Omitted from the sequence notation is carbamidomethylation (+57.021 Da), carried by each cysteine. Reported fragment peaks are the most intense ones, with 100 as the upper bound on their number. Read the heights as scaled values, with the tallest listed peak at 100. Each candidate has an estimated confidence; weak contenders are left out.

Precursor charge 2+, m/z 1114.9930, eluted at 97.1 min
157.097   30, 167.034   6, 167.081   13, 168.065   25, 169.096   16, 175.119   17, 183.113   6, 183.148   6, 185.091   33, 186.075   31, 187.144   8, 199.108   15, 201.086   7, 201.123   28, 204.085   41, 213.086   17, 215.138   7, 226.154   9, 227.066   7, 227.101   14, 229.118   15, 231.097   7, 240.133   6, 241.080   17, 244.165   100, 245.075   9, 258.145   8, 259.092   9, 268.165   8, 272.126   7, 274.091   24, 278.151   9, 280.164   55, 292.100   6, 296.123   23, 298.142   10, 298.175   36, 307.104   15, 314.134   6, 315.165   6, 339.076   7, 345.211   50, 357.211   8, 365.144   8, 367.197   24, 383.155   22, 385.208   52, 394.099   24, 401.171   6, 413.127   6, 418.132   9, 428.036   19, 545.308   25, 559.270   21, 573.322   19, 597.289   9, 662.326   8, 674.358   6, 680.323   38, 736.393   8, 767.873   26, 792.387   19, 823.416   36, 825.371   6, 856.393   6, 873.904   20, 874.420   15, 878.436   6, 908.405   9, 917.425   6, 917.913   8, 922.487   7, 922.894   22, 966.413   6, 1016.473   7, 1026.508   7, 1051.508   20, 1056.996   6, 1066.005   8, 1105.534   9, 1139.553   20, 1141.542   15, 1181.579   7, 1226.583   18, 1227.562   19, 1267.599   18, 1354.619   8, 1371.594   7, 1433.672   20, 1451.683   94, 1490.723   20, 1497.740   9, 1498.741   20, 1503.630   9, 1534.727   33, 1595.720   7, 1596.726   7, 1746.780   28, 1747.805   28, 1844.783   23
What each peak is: y2 +PK = 244.165, y3 +T = 345.211, y5 +EV = 573.322, y6 +Y = 736.393, y7 +S = 823.416, y8 +V = 922.487, y11 +SEE = 1267.599, y12 +S = 1354.619, y13 +P = 1451.683, y16 +PDT[Phospho] = 1844.783, y16²⁺ = 922.894, y17²⁺ +S = 966.413, b2 +SP = 185.091, b3 +L = 298.175, b4 +S = 385.208, b6 +PD = 597.289, y2-H2O = 226.154, y13-H2O = 1433.672, y14-H3PO4 = 1534.727, y14-H3PO4²⁺ = 767.873, y15-H3PO4²⁺ = 825.371, y16-H3PO4 = 1746.780, y16-H3PO4²⁺ = 873.904, y17-H3PO4²⁺ = 917.425, b2-H2O = 167.081, b3-H2O = 280.164, b4-H2O = 367.197, b7-H3PO4 = 680.323, a2 = 157.097, a4 = 357.211, precursor-H3PO4²⁺ = 1066.005, int. LS-H2O = 183.113, int. TP = 199.108, int. LS = 201.123, int. PD = 213.086, int. EV = 229.118, int. EE-CO = 231.097, int. EE-H2O = 241.080, int. EE = 259.092, int. PSS = 272.126, int. PDT[Phospho] = 394.099
Candidate: SPLSPDT[Phospho]PSSEEVSYEVTPK
Chance of being right: 0.99
PTMs: phosphorylation on T7; Error: -2.6 ppm; Explained intensity: 57%; Bond coverage: 13 of 19; Measured neutral mass: 2227.971 Da

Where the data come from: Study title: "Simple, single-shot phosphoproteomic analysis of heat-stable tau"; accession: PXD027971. Organisms in this study: Macaca mulatta and Rattus norvegicus. Experimental condition: material: dorsolateral prefrontal cortex; time: 28.6 years of age; age group: aged; extract: heat-stable fraction, TiO2 phosphopeptide enrichment. Protein digestion was performed with trypsin. Acquired on Q Exactive.